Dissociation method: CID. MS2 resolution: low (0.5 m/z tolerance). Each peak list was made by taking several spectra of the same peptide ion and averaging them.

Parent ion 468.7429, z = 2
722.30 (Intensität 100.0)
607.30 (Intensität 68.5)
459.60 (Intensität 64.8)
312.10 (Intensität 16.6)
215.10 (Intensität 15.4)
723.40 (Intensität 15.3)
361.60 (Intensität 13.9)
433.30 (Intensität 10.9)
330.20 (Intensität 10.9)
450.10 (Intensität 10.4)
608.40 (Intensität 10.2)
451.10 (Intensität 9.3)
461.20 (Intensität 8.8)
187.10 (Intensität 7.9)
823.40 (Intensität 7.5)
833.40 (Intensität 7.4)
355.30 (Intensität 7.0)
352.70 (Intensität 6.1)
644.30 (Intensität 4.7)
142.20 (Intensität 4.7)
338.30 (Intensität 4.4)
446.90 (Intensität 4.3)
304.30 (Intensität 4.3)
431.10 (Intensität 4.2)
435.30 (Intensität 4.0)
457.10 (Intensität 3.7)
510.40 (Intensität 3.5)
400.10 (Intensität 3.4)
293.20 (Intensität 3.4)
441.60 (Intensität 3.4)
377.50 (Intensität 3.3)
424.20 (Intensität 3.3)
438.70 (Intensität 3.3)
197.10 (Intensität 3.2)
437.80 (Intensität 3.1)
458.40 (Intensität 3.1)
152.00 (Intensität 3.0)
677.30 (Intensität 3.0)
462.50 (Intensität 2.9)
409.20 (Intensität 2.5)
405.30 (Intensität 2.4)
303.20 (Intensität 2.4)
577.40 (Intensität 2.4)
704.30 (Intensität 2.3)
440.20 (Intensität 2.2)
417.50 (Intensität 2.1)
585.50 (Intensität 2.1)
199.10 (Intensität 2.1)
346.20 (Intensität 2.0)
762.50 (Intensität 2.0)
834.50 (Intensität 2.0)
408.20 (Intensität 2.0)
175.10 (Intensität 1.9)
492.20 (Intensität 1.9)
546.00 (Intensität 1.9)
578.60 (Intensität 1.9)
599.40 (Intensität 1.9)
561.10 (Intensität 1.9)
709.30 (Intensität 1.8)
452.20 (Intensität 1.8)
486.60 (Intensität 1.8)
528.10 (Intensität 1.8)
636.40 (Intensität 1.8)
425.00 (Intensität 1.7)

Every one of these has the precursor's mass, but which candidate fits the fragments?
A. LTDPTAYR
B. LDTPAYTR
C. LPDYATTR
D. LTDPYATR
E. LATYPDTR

LTDPTAYR, choice A. Matching b and y ions: 14 for A, 7 for B, 4 for C, 10 for D and 4 for E.

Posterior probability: 0.99
Identified fragments:
ion	m/z
y_1	175.10
y_2	338.30
y_5	607.30
y_6	722.30
y_6++	361.60
y_7	823.40
b_2	215.10
b_3	330.20
b_7	762.50
y_6-H2O	704.30
b_2-H2O	197.10
b_3-H2O	312.10
a_2	187.10
precursor-H2O++	459.60
y_5 isotope	608.40
y_6 isotope	723.40